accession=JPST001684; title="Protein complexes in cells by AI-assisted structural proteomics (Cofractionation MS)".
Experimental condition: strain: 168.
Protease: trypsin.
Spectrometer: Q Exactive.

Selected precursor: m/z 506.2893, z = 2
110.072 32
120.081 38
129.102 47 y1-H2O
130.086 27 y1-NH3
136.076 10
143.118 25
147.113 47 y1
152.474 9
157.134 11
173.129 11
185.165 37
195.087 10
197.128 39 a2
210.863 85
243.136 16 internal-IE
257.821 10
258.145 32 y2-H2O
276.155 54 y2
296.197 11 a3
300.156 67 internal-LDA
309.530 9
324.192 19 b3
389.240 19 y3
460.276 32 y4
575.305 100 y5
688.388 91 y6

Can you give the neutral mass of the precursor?
Applying (m/z − 1.00728) × 2 yields 1010.564 Da.

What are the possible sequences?
(-17.03)-QLVLDAIEK - 99%

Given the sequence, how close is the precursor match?
The mass error is -0.8 ppm, as the calculated m/z is 506.2897.

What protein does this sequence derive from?
Uncharacterized N-acetyltransferase YvbK (yvbK, O32248), residues 83 to 91.

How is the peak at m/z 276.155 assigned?
Ion y2 is the peak at m/z 276.155: the last 2 residues (EK), charge 1+.